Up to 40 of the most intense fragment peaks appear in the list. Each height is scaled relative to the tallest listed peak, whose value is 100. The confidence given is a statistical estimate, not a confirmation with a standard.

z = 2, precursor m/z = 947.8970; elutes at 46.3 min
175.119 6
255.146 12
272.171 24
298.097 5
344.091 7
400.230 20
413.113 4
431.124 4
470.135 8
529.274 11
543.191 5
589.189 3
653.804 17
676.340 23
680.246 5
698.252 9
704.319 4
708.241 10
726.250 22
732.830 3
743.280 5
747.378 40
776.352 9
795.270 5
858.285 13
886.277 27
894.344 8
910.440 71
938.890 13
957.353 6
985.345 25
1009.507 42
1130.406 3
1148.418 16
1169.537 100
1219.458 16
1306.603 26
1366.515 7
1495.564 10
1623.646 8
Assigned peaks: y9+ 1169.537 | y7+ 910.440 | y8+ 1009.507 | y6+ 747.378 | b8+ 886.277 | y10+ 1306.603 | b9+ 985.345 | y2+ 272.171 | y5+ 676.340 | b7+ 726.250 | y3+ 400.230 | y10++ 653.804 | b11+ 1219.458 | b10+ 1148.418 | prec-H2O++ 938.890 | a8+ 858.285 | y2-NH3+ 255.146 | y4+ 529.274 | b7-H2O+ 708.241 | b13+ 1495.564 | y13++ 776.352 | a7+ 698.252 | b5-H2O+ 470.135 | b3+ 344.091 | b12+ 1366.515 | a9+ 957.353 | y1+ 175.119 | int. HC[Carbamidomethyl] 298.097 | b4+ 431.124 | b4-H2O+ 413.113 | y11++ 704.319 | b10-H2O+ 1130.406 | b6+ 589.189 | y12++ 732.830
Call: C[Pyro-carbamidomethyl]AESGTHC[Carbamidomethyl]VYAFEQPR
ID confidence: 70%
Not ruled out: anything else 30%

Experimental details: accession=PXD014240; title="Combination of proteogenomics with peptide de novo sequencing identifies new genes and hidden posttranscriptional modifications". The sample under study is from Sordaria macrospora. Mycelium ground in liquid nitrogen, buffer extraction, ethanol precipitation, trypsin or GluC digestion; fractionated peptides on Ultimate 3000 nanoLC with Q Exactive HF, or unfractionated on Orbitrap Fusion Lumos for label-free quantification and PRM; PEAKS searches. Conditions of this sample: strain: R19027 (wild type); genotype: wild type; genome: PRJNA391581; material: mycelium; time: 7 days; medium: BMM liquid medium; method: trypsin digestion, pH 8. Digestion protease: trypsin.